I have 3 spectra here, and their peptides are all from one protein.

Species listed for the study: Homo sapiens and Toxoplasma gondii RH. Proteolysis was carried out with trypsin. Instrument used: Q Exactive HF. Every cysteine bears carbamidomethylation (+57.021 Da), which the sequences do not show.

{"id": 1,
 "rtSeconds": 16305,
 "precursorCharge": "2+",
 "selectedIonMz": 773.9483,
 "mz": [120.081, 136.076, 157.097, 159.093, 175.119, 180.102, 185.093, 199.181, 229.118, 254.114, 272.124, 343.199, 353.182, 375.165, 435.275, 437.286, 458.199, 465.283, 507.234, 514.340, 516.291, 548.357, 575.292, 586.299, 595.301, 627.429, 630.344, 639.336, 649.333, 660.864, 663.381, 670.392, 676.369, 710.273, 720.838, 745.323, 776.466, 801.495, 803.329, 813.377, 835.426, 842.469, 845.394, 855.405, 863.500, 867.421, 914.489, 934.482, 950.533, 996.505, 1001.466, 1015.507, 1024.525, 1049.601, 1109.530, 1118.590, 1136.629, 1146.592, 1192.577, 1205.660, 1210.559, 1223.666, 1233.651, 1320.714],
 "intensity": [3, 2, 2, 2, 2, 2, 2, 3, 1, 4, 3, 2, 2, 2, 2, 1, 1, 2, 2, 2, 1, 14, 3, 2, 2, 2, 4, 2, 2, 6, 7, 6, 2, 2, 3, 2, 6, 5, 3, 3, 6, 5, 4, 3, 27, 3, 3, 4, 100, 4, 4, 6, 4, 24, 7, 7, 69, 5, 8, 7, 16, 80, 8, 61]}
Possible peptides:
1) LLPSSVSSLDIFLR [0.99]
Marked peaks:
  950.53 y8
  1223.67 y11
  1136.63 y10
  1320.71 y12
  863.50 y7
  1049.60 y9
  548.36 y4
  1205.66 y11-H2O
  663.38 y5
  776.47 y6
  660.86 y12++
  254.11 int(PSS-H2O)
  120.08 immonium F
  272.12 int(PSS)
  199.18 a2
  175.12 y1
  185.09 int(PS)
  435.28 y3
  157.10 int(PS-CO)
  229.12 int(LD)

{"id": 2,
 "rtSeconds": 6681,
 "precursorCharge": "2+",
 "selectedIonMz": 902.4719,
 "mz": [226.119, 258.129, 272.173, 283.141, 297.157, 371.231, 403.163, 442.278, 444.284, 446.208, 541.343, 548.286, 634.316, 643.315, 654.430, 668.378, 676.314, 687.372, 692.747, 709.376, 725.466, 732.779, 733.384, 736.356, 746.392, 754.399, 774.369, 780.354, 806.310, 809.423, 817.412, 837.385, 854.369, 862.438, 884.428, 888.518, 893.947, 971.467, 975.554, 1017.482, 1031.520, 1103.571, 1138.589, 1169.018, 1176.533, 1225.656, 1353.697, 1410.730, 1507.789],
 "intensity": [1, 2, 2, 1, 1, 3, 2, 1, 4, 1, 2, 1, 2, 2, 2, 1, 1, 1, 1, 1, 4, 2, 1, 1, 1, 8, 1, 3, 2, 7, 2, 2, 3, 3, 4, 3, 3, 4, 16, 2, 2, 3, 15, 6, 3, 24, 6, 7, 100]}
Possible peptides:
1) APQPGQSYSYAIVAVPR [0.99]
Marked peaks:
  1507.79 y14
  1225.66 y11
  975.55 y9
  754.40 y14++
  809.42 y15-H2O++
  1410.73 y13
  1353.70 y12
  725.47 y7
  888.52 y8
  893.95 p-NH3++
  272.17 y2
  541.34 y5
  654.43 y6
  283.14 int(QPG)
  442.28 y4
  226.12 int(PQ)
  297.16 b3

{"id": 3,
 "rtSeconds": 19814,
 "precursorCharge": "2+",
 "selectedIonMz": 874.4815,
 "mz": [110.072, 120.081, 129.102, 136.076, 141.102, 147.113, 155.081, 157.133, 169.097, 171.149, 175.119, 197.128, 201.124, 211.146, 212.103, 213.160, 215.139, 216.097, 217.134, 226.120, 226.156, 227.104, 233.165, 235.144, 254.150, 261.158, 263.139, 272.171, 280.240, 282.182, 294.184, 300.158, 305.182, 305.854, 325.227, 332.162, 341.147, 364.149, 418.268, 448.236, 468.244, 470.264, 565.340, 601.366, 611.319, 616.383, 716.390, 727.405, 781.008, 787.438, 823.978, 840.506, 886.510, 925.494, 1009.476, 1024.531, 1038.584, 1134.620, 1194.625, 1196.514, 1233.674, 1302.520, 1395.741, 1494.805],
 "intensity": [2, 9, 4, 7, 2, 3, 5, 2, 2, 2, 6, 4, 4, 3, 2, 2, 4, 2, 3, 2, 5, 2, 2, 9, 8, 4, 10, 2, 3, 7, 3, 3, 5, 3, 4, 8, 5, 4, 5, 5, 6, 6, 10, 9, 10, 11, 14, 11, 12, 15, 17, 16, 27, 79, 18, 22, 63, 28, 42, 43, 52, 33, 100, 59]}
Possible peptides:
1) GPVVDELISSVSFLASK [0.99]
Marked peaks:
  1395.74 y13
  925.49 y9
  1038.58 y10
  1494.81 y14
  565.34 y5
  120.08 immonium F
  254.15 b3
  468.24 b5
  155.08 b2
  305.18 y3
  418.27 y4
  226.16 a3
  129.10 y1-H2O
  197.13 int(PV)
  261.16 int(FL)
  201.12 int(IS)
  147.11 y1
  233.17 int(FL-CO)

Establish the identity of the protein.
EF hand domain-containing protein (BN1205_037670, B6KT39, Toxoplasma gondii).